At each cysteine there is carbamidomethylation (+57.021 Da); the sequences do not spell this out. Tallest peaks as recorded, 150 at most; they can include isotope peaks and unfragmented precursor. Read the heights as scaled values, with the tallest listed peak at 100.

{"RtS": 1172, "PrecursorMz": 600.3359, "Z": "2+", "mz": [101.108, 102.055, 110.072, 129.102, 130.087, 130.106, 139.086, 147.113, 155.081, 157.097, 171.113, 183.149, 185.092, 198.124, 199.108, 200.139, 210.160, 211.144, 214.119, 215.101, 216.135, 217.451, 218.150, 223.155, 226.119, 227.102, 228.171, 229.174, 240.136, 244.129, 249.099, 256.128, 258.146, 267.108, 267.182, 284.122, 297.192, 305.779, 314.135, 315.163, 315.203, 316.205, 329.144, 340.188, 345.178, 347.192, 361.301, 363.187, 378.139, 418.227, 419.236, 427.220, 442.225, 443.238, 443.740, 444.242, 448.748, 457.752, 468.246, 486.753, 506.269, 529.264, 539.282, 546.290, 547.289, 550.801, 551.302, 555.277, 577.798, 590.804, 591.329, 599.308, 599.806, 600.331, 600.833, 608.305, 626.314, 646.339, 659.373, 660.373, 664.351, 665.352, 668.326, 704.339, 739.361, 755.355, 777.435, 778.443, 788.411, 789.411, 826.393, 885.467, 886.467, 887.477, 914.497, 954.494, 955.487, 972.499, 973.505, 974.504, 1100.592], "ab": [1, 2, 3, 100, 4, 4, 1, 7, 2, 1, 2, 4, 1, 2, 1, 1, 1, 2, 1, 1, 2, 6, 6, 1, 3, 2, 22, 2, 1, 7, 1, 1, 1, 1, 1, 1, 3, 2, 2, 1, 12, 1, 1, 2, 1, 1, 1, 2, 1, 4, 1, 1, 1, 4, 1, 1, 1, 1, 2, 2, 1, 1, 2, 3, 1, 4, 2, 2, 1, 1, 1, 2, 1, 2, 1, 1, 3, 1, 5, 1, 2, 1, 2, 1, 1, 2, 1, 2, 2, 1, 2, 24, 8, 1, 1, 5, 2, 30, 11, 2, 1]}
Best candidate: VKSPELQAEAK
Reliability: confident, 99%
Error: +1.2 ppm | Share of listed intensity explained: 81% | Bond coverage: 10 of 10 | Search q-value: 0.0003 | Residues the ladder does not order: none
Peak labels: immonium K = 101.11, immonium E = 102.06, y1-H2O = 129.10, y1-NH3 = 130.09, y1-H2O isotope = 130.11, y1 = 147.11, internal SP-CO = 157.10, internal SP = 185.09, internal KS-H2O = 198.12, internal PE-CO = 199.11, y2-H2O = 200.14, b2-H2O = 210.16, b2-NH3 = 211.14, internal KS = 216.14, y2 = 218.15, internal PE = 227.10, b2 = 228.17, b2 isotope = 229.17, b3-H2O = 297.19, internal SPE = 314.14, b3 = 315.20, b3 isotope = 316.21, internal QAE = 329.14, internal PEL = 340.19, y3 = 347.19, y4 = 418.23, internal SPEL = 427.22, y8++ = 443.24, y8++ isotope = 443.74, y8++ 2nd isotope = 444.24, internal PELQ = 468.25, y9++ = 486.75, y5-NH3 = 529.26, internal PELQA = 539.28, y5 = 546.29, y5 isotope = 547.29, y10++ = 550.80, y10++ isotope = 551.30, precursor-H2O++ = 591.33, y6 = 659.37, y6 isotope = 660.37, internal PELQAE = 668.33, y7 = 788.41, y7 isotope = 789.41, y8 = 885.47, y8 isotope = 886.47, y8 2nd isotope = 887.48, y9-H2O = 954.49, y9 = 972.50, y9 isotope = 973.51, y9 2nd isotope = 974.50, y10 = 1100.59

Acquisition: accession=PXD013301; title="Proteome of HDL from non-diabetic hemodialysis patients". The analysed material came from Homo sapiens. Conditions of this sample: material: HDL from plasma; clinical group: hemodialysis, non-diabetic. Proteolytic enzyme: trypsin. Spectrometer: Q Exactive.